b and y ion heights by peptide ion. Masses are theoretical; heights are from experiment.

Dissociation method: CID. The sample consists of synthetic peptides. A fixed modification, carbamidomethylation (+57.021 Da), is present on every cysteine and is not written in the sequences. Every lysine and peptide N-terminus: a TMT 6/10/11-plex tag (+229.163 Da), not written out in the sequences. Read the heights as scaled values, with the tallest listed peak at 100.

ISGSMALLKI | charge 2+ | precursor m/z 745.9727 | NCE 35
343.254 14 b1
430.286 17 b2
487.308 5 b3
489.360 22 y2
574.340 22 b4
602.444 21 y3
680.425 100 b9++
705.380 14 b5
715.528 18 y4
776.417 16 b6
786.565 14 y5
889.501 21 b7
917.606 10 y6
1002.586 19 b8
1004.638 7 y7
1061.659 20 y8
1148.691 38 y9

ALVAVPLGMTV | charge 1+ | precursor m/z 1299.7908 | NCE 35
414.291 8 b2
513.360 20 b3
584.397 45 b4
617.333 8 y6
683.465 100 b5
716.401 3 y7
780.518 1 b6
893.602 9 b7
950.624 7 b8
1081.664 17 b9
1182.712 13 b10

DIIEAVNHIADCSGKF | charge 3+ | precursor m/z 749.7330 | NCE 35
345.197 3 b1
458.281 4 b2
523.344 3 y2
561.311 84 b8++
563.792 2 y8++
571.365 4 b3
580.366 18 y3
617.853 86 b9++
632.321 17 y9++
653.372 46 b10++
667.398 20 y4
689.343 20 y10++
700.408 22 b4
710.885 68 b11++
738.877 6 y11++
771.445 14 b5
774.396 10 y12++
790.901 12 b12++
827.428 38 y5
834.417 7 b13++
862.927 3 b14++
870.513 18 b6
895.459 2 y14++
942.455 31 y6
952.001 1 y15++
984.556 39 b7
1013.492 100 y7
1121.615 4 b8
1126.576 19 y8
1263.635 2 y9

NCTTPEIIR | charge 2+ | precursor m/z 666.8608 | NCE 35
288.203 5 y2
344.213 20 b1
401.287 49 y3
504.244 17 b2
530.330 1 y4
605.291 20 b3
627.382 34 y5
706.339 72 b4
728.430 17 y6
829.478 23 y7
932.435 100 b6
989.508 30 y8
1045.519 50 b7
1158.603 44 b8

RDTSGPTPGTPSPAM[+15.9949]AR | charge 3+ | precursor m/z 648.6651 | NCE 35
251.153 9 b2++
373.703 27 b5++
422.230 9 b6++
464.229 18 y4
472.754 55 b7++
501.298 27 b2
549.791 18 b9++
561.281 27 y5
600.315 91 b10++
692.357 9 b12++
745.366 100 y7
746.399 36 b5
849.920 9 b15++
885.438 9 b16++
903.435 9 y9
944.500 36 b7
1000.488 27 y10
1199.622 9 b10

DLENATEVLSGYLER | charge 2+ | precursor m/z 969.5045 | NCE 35
304.162 3 y2
345.197 47 b1
417.246 7 y3
419.227 3 y7++
458.281 26 b2
580.309 5 y4
587.324 62 b3
637.330 22 y5
701.367 53 b4
724.362 47 y6
740.868 1 y13++
772.404 55 b5
837.446 60 y7
873.452 27 b6
936.515 86 y8
1002.494 92 b7
1065.557 38 y9
1101.562 84 b8
1166.605 78 y10
1214.647 56 b9
1237.642 53 y11
1301.679 19 b10
1351.685 100 y12
1358.700 12 b11
1480.728 42 y13
1521.763 18 b12
1593.812 59 y14
1634.848 8 b13
1763.890 32 b14